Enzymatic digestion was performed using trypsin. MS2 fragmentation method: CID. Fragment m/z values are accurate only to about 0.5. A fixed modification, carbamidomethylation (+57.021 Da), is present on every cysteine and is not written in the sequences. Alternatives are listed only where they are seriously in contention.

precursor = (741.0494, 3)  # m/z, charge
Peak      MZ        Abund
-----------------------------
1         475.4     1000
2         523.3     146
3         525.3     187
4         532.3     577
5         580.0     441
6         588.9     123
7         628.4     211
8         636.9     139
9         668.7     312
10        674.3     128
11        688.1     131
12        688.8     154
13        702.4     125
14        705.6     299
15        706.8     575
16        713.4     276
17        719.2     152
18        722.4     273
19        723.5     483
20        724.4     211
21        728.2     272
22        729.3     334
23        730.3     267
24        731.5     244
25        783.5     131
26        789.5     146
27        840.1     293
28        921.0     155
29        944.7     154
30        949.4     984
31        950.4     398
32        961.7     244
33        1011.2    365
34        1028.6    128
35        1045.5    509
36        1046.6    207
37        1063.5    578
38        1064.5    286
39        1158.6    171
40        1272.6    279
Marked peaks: 949.4 (y8) | 475.4 (y8++) | 1063.5 (y9) | 532.3 (y9++) | 588.9 (y10++) | 702.4 (y12++) | 789.5 (y14++) | 840.1 (y15++) | 961.7 (y18++) | 1011.2 (y19++) | 1045.5 (b11) | 523.3 (b11++) | 1158.6 (b12) | 580.0 (b12++) | 1272.6 (b13) | 921.0 (b18++) | 525.3 (b6-H2O) | 713.4 (b8-H2O) | 950.4 (y8 isotope) | 1046.6 (b11 isotope) | 1064.5 (y9 isotope)
Assignment: SIVGSVTSSNLLNPQDDLSFK
Conf.: confident, 99%
Formula: C96H157N25O35; Theoretical neutral mass: 2220.1274 Da; Mass error: -0.5 ppm; Share of listed intensity explained: 62%; Residues whose order the peaks leave open: S1-I2, G4-V6, N10-L11, P14-L18, S19-K21